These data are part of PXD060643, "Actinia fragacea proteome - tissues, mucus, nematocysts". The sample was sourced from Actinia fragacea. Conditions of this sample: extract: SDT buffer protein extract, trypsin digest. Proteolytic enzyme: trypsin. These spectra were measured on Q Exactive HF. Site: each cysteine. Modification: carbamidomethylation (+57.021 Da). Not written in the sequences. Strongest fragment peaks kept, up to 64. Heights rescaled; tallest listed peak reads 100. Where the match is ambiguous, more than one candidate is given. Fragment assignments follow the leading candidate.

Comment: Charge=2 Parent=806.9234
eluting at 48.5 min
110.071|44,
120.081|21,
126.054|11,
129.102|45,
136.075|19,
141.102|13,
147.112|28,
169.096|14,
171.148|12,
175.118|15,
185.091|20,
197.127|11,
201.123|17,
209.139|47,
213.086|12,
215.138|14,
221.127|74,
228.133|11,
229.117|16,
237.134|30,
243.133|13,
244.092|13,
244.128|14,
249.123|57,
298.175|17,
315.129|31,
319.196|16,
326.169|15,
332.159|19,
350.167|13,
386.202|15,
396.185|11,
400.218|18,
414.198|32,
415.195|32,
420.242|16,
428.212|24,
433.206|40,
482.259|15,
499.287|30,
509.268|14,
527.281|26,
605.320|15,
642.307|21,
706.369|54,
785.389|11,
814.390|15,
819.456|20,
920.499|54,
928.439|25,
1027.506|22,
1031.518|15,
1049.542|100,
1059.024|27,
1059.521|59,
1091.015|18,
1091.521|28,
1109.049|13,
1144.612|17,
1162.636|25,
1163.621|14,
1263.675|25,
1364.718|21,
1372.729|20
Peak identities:
mz,ion
120.081,imm F
129.102,y1-H2O
147.112,y1
197.127,TI-H2O internal
201.123,y2-NH3
215.138,TI internal
221.127,a2
243.133,IE internal
249.123,b2
319.196,y3
332.159,b3-H2O
350.167,b3
400.218,ITNA internal
420.242,y4
433.206,b4-H2O
605.320,y6
706.369,y7
819.456,y8
920.499,y9
1049.542,y10
1144.612,y11-H2O
1162.636,y11
1263.675,y12
1364.718,y13
Match: TFTTIETITNATTAK (99%)
Molecular formula: C70H117N17O26; Share of listed intensity explained: 47%; Backbone bonds with an ion: 11 of 14; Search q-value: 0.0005; Source protein: Glucose-6-phosphate isomerase (LOC116289815, A0A6P8HIW4); Residues: 224-238; Neutral mass: 1611.832 Da